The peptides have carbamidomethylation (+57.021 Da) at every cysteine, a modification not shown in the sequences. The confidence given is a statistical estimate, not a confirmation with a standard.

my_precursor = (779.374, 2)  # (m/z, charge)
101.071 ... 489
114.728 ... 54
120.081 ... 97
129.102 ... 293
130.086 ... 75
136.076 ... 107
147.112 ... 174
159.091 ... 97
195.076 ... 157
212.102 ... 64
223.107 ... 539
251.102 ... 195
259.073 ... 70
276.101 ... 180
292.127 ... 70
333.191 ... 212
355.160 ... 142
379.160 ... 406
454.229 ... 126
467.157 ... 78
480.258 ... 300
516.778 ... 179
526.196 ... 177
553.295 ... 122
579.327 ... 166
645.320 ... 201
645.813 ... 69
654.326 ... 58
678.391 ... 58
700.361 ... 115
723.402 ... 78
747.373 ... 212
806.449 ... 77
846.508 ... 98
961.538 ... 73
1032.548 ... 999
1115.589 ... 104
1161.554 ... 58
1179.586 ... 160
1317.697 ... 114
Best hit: SYQM(+15.99)PEQVVFWK [near certain]
Mods: oxidation on M4; Molecular formula: C73H104N16O20S; Theoretical neutral mass: 1556.7334 Da; Explained intensity: 89%; Backbone bonds with an ion: 9 of 11; Neutral mass: 1556.733 Da; Stretches of unproven order: S1-Y2, P5-E6
Peak annotations:
m/z 1032.548: y(8)
m/z 223.107: a(2)
m/z 101.071: Imm-Q
m/z 379.160: b(3)
m/z 480.258: y(3)
m/z 129.102: y(1)-H2O
m/z 333.191: y(2)
m/z 747.373: p-CH4SO^2+
m/z 645.320: y(10)-H2O^2+
m/z 251.102: b(2)
m/z 276.101: int QM(+15.99)
m/z 516.778: y(8)^2+
m/z 526.196: b(4)
m/z 147.112: y(1)
m/z 579.327: y(4)
m/z 1179.586: y(9)
m/z 355.160: int PEQ
m/z 454.229: int PEQV
m/z 553.295: int PEQVV
m/z 700.361: int PEQVVF
m/z 136.076: Imm-Y
m/z 1115.589: y(9)-CH4SO
m/z 159.091: Imm-W
m/z 120.081: Imm-F
m/z 806.449: y(6)
m/z 130.086: y(1)-NH3
m/z 292.127: int YQ
m/z 645.813: y(10)-NH3^2+
m/z 678.391: y(5)
m/z 654.326: y(10)^2+
m/z 1161.554: b(10)-CH4SO

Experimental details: Species of origin: Marchantia polymorpha. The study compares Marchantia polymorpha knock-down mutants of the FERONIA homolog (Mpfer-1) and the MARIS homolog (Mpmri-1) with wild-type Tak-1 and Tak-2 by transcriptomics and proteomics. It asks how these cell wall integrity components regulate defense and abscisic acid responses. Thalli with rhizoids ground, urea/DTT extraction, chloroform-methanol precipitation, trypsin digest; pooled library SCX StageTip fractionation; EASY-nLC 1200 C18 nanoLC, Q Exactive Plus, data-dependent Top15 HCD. Conditions of this sample: run type: fraction series; material: thallus with rhizoids; pooled conditions: Tak-1, Tak-2, Mpfer-1, Mpmri-1; extract: strong cation exchange fractionation; fraction: SCX fraction 7. Digestion: trypsin. For these measurements the instrument was Q Exactive Plus and fragmentation was done by HCD.